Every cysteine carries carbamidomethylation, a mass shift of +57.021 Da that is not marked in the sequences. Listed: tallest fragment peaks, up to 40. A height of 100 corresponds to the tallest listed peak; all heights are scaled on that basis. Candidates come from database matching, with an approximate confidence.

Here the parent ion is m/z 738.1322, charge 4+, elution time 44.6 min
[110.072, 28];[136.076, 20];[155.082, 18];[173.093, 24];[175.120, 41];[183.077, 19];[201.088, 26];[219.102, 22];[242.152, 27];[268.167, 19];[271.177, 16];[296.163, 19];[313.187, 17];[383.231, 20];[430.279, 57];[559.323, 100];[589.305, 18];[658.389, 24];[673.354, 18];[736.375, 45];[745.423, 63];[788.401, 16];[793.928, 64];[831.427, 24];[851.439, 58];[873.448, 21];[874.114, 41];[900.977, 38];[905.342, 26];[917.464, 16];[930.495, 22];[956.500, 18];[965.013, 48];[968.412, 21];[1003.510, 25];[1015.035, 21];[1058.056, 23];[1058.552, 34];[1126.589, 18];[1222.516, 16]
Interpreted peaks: 110.072 imm H; 173.093 a2; 175.120 y1; 183.077 b2-H2O; 201.088 b2; 242.152 LQ internal; 271.177 y2-NH3; 296.163 b3-H2O; 313.187 ALQ internal; 430.279 y4; 559.323 y5; 658.389 y6; 673.354 y12++; 745.423 y7; 793.928 y14++; 851.439 y15++; 900.977 y16++; 930.495 y9; 956.500 y17-NH3++; 965.013 y17++; 1003.510 b9-H2O; 1058.056 y19++; 1058.552 y10; 1126.589 y20++
Suggested sequence: EALQQQHSVQVDQLRMQGQSVEAALR
Confidence: 99%
Modified residues: none
Chemical formula: C122H205N41O42S
Theoretical neutral mass: 2948.4887 Da
Backbone bonds with an ion: 15 of 25
Protein's organism: Homo sapiens
Precursor neutral mass: 2948.500 Da
Order not shown by the fragments: E1-A2, L3-Q6, S8-V9, Q13-L14, R15-M16, G18-Q19, A23-L25

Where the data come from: organism=Homo sapiens. Digestion of the proteins employed trypsin. How were the ions fragmented? By HCD.